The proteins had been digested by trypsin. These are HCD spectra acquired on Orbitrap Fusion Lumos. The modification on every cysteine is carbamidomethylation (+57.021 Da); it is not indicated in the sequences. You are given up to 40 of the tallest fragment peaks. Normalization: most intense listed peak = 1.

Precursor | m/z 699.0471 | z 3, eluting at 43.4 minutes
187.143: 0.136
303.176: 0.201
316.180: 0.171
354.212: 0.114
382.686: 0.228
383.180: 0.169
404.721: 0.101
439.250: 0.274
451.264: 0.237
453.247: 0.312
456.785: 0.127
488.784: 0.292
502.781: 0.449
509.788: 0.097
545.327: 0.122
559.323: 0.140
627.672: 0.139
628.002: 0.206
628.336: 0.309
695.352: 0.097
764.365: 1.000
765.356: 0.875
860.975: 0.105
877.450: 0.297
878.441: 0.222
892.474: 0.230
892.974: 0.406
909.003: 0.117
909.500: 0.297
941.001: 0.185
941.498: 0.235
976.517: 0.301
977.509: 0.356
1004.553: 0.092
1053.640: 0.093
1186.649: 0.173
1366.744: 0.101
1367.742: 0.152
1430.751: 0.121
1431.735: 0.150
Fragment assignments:
187.143  a2
303.176  y3
354.212  internal PAGK
382.686  y7++
451.264  internal PPAGK
627.672  y18+++
628.002  y18+++ M+1
628.336  y18+++ M+2
764.365  y7
877.450  y8
892.474  y17++
892.974  y17++ M+1
909.003  y18-CH4SO++
941.001  y18++
941.498  y18++ M+1
976.517  y9
1186.649  y11
1366.744  y13-CH4SO
1367.742  y13-CH4SO M+1
1430.751  y13
Likeliest peptide: LTPPAGKPM(+15.99)PIVIPSYNGAR
Conf.: 90%
PTMs: oxidation on M9
Formula: C95H155N25O26S
Calculated monoisotopic mass: 2094.1296 Da
Intensity explained: 52%
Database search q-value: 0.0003
Observed mass: 2094.119 Da
Stretches of unproven order: L1-T2, P4-K7, P8-M9, P10-I11, P14-N17, G18-R20